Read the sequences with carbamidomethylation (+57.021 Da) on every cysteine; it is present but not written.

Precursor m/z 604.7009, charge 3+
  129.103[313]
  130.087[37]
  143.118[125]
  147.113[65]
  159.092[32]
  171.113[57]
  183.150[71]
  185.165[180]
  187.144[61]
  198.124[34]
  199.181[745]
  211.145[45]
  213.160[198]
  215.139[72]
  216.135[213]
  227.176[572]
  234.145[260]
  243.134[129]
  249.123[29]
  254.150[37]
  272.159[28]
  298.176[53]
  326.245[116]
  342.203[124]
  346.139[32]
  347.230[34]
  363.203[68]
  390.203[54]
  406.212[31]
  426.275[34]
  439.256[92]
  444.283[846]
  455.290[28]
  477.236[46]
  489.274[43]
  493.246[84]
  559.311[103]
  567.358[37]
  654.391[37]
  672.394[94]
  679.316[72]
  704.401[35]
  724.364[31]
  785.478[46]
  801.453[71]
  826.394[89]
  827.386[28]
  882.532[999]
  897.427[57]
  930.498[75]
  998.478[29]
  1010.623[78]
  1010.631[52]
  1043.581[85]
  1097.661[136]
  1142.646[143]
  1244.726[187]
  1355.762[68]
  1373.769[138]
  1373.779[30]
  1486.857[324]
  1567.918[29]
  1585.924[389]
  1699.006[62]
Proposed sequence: LLVLEFSKPIIDPLSK (prob. 98%)
Modified residues: none
Formula: C87H146N18O23
Mass error: +0.0 ppm
Intensity explained: 83%
Bond coverage: 15 of 15
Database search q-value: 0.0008
From protein: Ubiquinone/menaquinone biosynthesis C-methyltransferase UbiE (ubiE, A0A157HZK0)
Measured neutral mass: 1811.081 Da
Residues whose order the peaks leave open: none
Peak labels: 882.532 is y8; 444.283 is y4; 199.181 is a2; 227.176 is b2; 1585.924 is y14; 1486.857 is y13; 129.103 is y1-18; 234.145 is y2; 216.135 is y2-18; 213.160 is LV internal; 1244.726 is y11; 185.165 is LV-28 internal; 1373.769 is y12; 1097.661 is y10; 243.134 is LE internal; 342.203 is VLE internal; 326.245 is b3; 559.311 is y5; 672.394 is y6; 439.256 is PIID internal; 1010.623 is y9; 215.139 is LE-28 internal; 183.150 is PI-28 internal; 1355.762 is y12-18; 363.203 is FSK internal; 147.113 is y1; 1699.006 is y15; 390.203 is LEF internal; 298.176 is PLS internal; 477.236 is LEFS internal; 785.478 is y7; 211.145 is PI internal; 489.274 is VLEF internal; 130.087 is y1-17; 426.275 is y4-18; 347.230 is y3; 1567.918 is y14-18; 455.290 is LVLE internal

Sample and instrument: Source species: Enterobacter cloacae. Digestion protease: trypsin. Spectra from Q Exactive Plus. Fragments with a clear isotope pattern were recalculated as singly charged ions.